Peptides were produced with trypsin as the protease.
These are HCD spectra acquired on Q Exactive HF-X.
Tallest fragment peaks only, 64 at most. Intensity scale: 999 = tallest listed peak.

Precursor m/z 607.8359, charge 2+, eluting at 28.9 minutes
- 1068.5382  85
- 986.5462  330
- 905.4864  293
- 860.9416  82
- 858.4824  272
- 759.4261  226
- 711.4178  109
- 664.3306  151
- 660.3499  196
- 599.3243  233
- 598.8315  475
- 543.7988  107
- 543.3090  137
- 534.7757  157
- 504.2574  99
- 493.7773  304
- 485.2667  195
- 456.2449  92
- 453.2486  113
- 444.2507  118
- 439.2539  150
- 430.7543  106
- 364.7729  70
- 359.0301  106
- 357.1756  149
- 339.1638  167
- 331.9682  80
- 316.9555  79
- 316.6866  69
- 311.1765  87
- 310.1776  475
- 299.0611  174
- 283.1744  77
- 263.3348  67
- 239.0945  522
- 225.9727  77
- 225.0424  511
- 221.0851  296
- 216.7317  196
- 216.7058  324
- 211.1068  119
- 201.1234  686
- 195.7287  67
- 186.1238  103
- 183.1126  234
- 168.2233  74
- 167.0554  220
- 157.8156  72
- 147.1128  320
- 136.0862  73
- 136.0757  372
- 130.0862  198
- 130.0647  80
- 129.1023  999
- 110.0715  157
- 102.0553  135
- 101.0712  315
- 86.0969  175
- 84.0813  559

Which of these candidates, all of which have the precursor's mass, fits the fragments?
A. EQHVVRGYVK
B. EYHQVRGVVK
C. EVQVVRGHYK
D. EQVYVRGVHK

Final answer: C, EVQVVRGHYK.

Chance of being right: 0.99
Peak annotations:
- imm(K-NH3), 84.08
- imm(Q), 101.07
- a1+, 102.06
- imm(H), 110.07
- y1-H2O+, 129.10
- y1-NH3+, 130.09
- imm(Y), 136.08
- y1+, 147.11
- a2+, 201.12
- b2-H2O+, 211.11
- y2+, 310.18
- b3-H2O+, 339.16
- b3+, 357.18
- b8-H2O++, 444.25
- b8++, 453.25
- b4+, 456.24
- y8-NH3++, 485.27
- y8++, 493.78
- y4+, 504.26
- b9++, 534.78
- y9++, 543.31
- precursor-H2O++, 598.83
- precursor-NH3++, 599.32
- y5+, 660.35
- b6+, 711.42
- y6+, 759.43
- y7+, 858.48
- b8+, 905.49
- y8+, 986.55
- b9+, 1068.54